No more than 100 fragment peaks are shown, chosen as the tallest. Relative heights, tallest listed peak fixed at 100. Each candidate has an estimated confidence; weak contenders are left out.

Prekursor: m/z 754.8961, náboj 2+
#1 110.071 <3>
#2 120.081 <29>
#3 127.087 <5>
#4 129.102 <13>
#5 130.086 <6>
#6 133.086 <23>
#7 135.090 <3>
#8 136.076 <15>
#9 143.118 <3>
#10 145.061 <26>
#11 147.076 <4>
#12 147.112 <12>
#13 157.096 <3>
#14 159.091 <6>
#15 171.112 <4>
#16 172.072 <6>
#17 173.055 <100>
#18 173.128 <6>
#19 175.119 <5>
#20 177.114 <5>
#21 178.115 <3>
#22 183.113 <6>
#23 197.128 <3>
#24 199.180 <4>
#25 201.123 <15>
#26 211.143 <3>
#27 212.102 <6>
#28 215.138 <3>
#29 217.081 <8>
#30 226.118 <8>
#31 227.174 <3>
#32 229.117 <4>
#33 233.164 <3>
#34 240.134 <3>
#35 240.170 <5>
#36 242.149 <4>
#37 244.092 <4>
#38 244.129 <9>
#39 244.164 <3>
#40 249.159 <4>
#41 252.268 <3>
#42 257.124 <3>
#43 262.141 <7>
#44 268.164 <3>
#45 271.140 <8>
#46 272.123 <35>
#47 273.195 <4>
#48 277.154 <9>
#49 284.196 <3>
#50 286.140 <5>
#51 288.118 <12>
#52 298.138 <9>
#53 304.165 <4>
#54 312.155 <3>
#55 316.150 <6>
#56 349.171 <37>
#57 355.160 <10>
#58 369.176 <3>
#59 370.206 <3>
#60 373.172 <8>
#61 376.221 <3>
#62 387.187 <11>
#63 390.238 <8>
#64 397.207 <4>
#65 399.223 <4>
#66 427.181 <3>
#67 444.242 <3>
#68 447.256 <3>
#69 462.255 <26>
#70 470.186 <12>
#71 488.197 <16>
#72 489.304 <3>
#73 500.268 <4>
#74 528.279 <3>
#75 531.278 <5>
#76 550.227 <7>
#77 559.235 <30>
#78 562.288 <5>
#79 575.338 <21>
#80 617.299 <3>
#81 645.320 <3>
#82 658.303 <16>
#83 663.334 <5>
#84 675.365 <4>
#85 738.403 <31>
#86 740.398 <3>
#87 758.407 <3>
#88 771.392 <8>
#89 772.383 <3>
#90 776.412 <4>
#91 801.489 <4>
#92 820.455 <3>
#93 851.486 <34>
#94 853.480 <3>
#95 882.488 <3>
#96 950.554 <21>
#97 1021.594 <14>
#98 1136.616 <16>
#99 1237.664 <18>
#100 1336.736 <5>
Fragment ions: 173.055 is b1, 349.171 is y3, 272.123 is b2, 851.486 is y7, 738.403 is y6, 559.235 is b5, 462.255 is y4, 145.061 is a1, 575.338 is y5, 950.554 is y8, 1237.664 is y11, 1136.616 is y10, 488.197 is b4, 658.303 is b6, 136.076 is imm. Y, 201.123 is int VT, 1021.594 is y9, 129.102 is y1-H2O, 470.186 is b4-H2O, 147.112 is y1, 288.118 is int TDA, 387.187 is int VTDA, 355.160 is b3-H2O, 277.154 is int LY, 244.129 is a2, 298.138 is int VTD-H2O, 373.172 is b3, 771.392 is b7, 390.238 is int LYL, 217.081 is int TD, 262.141 is y2, 316.150 is int VTD, 173.128 is int VT-CO, 183.113 is int VT-H2O, 130.086 is y1-NH3, 1336.736 is y12, 286.140 is int DAV, 399.223 is int DAVL, 249.159 is int LY-CO, 199.180 is int LL-CO, 171.112 is int AV, 376.221 is int VLY, 444.242 is y4-H2O, 143.118 is int AV-CO, 284.196 is int AVL, 489.304 is int VLYL, 227.174 is int LL, 447.256 is int AVLY
Sequences that fit:
1) [Carbamyl]-EVTDAVLYLLSDK | 90%
Modifications: carbamylation on the N-terminus
Error: +0.4 ppm
Share of listed intensity explained: 73%
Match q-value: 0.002
Protein: Death domain-containing protein (GEV33_011212, A0A8J6L931)
Location: 214-226
Taxon: Tenebrio molitor
Order taken from the database: none

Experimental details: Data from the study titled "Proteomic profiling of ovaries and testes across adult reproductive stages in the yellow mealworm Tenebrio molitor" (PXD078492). The sample was taken from Tenebrio molitor. The sample: material: ovary; time: 1 days post-eclosion. Peptides were produced with trypsin as the protease. Spectra were recorded on Q Exactive HF using HCD fragmentation.